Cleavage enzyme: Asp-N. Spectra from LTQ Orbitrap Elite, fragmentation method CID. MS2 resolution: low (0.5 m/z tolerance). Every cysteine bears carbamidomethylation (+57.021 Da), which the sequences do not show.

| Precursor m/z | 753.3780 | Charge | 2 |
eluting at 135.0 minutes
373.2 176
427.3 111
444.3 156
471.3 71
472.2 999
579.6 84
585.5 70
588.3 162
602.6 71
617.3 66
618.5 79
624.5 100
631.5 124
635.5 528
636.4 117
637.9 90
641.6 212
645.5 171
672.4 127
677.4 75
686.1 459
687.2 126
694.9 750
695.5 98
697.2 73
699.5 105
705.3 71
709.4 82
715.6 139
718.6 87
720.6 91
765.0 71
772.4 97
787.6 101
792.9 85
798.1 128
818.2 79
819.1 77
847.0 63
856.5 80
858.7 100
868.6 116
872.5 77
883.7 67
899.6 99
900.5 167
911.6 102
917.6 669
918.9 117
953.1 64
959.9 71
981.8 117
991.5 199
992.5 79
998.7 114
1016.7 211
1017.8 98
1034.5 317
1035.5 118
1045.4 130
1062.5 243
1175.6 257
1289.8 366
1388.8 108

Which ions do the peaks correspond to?
444.3,y4
1034.5,y9
373.2,b3 +[+42.0106]-SEN
472.2,b4 +V
635.5,b5 +Y
991.5,b8 +LNE
1062.5,b9 +A
1175.6,b10 +L
1289.8,b11 +N
1388.8,b12 +V
427.3,y4-NH3
1016.7,y9-H2O
617.3,b5-H2O
1045.4,b9-NH3
636.4,b5 isotope
992.5,b8 isotope
1017.8,y9-H2O isotope
1035.5,y9 isotope

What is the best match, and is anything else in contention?
[+42.0106]-SENVYLNEALNVV
Match confidence: 99%
Runners-up: -

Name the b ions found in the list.
b3, b4, b5, b8, b9, b10, b11 and b12.

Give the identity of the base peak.
m/z 472.2 is labelled b4, which refers to the first 4 residues (SENV), charge 1+.

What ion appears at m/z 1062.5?
The peak at m/z 1062.5 is assigned to b9, which represents the first 9 residues (SENVYLNEA), charge 1+.